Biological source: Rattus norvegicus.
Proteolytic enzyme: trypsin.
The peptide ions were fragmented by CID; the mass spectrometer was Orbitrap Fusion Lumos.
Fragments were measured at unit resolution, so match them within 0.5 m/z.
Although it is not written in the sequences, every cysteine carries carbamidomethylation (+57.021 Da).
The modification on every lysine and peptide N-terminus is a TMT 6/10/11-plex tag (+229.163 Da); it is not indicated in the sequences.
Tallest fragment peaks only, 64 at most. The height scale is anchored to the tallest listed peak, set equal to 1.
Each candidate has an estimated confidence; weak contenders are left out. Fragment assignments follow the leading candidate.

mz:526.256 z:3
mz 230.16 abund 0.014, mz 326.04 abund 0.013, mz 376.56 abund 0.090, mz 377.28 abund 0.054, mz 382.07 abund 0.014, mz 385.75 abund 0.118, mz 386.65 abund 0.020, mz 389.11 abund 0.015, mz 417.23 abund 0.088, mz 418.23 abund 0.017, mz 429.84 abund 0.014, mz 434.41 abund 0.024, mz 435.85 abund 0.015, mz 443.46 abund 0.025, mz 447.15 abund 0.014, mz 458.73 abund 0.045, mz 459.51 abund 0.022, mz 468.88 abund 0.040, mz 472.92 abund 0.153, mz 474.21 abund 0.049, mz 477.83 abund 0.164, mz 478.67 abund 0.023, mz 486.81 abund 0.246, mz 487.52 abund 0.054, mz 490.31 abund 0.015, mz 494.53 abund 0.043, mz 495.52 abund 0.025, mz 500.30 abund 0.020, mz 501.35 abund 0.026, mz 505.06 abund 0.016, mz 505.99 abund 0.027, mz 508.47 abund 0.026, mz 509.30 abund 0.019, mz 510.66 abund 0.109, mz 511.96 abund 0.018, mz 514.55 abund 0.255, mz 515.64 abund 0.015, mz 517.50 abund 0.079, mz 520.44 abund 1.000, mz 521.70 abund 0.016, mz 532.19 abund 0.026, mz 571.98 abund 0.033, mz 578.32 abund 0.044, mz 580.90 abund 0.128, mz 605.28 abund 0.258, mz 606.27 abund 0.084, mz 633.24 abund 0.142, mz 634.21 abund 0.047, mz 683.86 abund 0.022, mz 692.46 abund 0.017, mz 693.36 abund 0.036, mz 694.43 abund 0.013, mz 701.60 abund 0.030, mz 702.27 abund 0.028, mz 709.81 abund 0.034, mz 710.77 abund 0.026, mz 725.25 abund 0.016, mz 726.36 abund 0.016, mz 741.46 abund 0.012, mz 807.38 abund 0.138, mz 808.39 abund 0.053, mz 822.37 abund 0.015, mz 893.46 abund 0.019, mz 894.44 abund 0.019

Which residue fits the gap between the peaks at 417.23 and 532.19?
The observed gap, 114.96, agrees with the residue mass of aspartate (D), 115.03.

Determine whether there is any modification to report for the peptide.
No, none.

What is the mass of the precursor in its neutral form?
That works out to 1575.746 Da: (m/z − 1.00728) × 3.

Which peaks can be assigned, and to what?
417.23 = y3; 532.19 = y4; 633.24 = y5; 385.75 = y6(2+); 486.81 = y8(2+); 377.28 = b1; 605.28 = b3; 807.38 = b5; 472.92 = b6(2+); 580.90 = b8(2+); 376.56 = y6-H2O(2+); 477.83 = y8-H2O(2+); 520.44 = parent-H2O(3+); 418.23 = y3 M+1; 606.27 = b3 M+1; 634.21 = y5 M+1; 808.39 = b5 M+1

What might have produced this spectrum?
  FIDSDHTDNQR: 99%

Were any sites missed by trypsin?
Zero.

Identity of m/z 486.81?
That peak, m/z 486.81, is y8(2+): the last 8 residues (SDHTDNQR), charge 2+.

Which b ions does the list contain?
b1, b3, b5, b6 and b8.